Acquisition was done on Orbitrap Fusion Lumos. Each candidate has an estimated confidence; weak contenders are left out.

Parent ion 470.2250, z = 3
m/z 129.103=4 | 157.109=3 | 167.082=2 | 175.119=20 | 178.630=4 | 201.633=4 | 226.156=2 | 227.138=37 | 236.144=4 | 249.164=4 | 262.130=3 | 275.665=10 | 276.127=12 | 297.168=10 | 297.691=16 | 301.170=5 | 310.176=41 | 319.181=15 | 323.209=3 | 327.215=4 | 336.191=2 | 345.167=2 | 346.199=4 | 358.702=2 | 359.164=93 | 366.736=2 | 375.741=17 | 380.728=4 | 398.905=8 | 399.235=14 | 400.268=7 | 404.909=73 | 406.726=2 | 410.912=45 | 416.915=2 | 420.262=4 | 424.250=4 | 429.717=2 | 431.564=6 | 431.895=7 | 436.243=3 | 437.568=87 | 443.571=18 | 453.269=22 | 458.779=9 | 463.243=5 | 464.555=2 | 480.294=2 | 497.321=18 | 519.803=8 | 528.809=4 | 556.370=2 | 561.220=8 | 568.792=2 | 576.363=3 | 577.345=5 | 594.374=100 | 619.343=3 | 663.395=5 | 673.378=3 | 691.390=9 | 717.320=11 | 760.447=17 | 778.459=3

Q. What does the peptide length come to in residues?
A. A total of 11 residues.

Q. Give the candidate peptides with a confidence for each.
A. RRAS[Phospho]PS[Phospho]PPPKR (0.99)

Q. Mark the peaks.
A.
157.109  b(2)++
175.119  y(1)+
226.156  internal-PK
227.138  b(4)-H3PO4++
249.164  y(4)++
275.665  b(5)-H3PO4++
276.127  b(4)++
297.691  y(5)++
323.209  internal-PPK
359.164  b(6)-H3PO4++
380.728  y(7)-H3PO4++
400.268  y(3)+
420.262  internal-PPPK
429.717  y(7)++
437.568  prec-H3PO4+++
453.269  b(4)-H3PO4+
464.555  prec-NH3+++
480.294  y(4)-NH3+
497.321  y(4)+
568.792  b(10)-H3PO4++
577.345  y(5)-NH3+
594.374  y(5)+
663.395  y(6)-H3PO4+
717.320  b(6)-H3PO4+
760.447  y(7)-H3PO4+

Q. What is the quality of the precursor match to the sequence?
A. Calculated m/z 470.2252 implies an error of -0.4 ppm.

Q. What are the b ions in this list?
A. b2 and b4.

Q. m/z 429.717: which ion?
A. The ion y(7)++ gives the peak at m/z 429.717; it corresponds to the last 7 residues (PSPPPKR), charge 2+.